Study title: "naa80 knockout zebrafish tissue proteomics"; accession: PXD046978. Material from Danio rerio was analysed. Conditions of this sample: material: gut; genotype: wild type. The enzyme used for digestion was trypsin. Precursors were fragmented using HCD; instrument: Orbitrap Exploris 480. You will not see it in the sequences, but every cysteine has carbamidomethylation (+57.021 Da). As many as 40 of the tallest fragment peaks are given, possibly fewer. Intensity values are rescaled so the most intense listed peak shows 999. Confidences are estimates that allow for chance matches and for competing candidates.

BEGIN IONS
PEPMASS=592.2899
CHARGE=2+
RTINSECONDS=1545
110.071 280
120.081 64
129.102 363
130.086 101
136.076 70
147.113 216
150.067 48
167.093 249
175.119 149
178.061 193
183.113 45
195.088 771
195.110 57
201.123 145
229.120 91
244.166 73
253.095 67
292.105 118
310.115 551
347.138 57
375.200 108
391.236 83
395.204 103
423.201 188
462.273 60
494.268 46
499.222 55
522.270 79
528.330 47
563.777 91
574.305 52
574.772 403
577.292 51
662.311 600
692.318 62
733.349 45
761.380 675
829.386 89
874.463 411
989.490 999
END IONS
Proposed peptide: GHDIVSAEAER
P(correct): 0.99
Modifications: none | Formula: C48H78N16O19 | Precursor error: +2.0 ppm | Source protein: FinTRIM family, member 82 (ftr82, Q08CC1) | Protein's organism: Danio rerio | Order not shown by the fragments: S6-E8, A9-E10
Interpreted peaks:
175.12 → y1 +R
375.20 → y3 +AE
662.31 → y6 +SAE
761.38 → y7 +V
874.46 → y8 +I
989.49 → y9 +D
563.78 → y10++ +H
195.09 → b2 +GH
310.12 → b3 +D
423.20 → b4 +I
522.27 → b5 +V
292.11 → b3-H2O
167.09 → a2
395.20 → a4
201.12 → internal DI-CO
229.12 → internal DI
253.10 → internal HD
110.07 → imm H